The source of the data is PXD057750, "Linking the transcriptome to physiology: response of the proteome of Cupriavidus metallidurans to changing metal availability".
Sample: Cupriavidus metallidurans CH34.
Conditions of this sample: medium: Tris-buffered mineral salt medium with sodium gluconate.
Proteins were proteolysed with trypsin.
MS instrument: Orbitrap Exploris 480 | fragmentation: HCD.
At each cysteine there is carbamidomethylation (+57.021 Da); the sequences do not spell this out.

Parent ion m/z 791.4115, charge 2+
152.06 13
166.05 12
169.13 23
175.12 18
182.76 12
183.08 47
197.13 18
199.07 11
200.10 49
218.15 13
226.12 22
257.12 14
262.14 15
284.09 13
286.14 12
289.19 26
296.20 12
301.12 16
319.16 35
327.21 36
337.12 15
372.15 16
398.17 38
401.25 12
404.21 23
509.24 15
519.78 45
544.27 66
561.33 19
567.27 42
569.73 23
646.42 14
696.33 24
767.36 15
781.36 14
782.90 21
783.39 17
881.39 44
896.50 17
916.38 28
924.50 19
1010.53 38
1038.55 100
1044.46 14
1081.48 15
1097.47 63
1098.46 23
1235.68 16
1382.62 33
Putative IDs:
1. GLRPHLSYNPQGDK (confidence 0.90)
Molecular formula: C69H108N22O21
Error: +1.6 ppm
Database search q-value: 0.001
Protein match: Acetylornithine deacetylase (argE1, Q1LLZ1)
Measured neutral mass: 1580.808 Da
Order not shown by the fragments: G1-R3, P4-H5, L6-Y8, P10-Q11, D13-K14
Fragment assignments: 262.14 y2, 301.12 internal QGD, 319.16 y3, 327.21 b3, 398.17 internal PQGD, 519.78 b9^2, 544.27 y5, 561.33 b5, 782.90 prec-17^2, 924.50 b8, 1038.55 b9
Further peaks fit a co-eluting peptide: AQGDLSENAEYDAAK, 2+, precursor 791.35. Ions: 200.10 b2, 218.15 y2, 257.12 b3, 289.19 y3, 372.15 b4, 404.21 y4, 567.27 y5, 767.36 y7, 881.39 y8, 1097.47 y10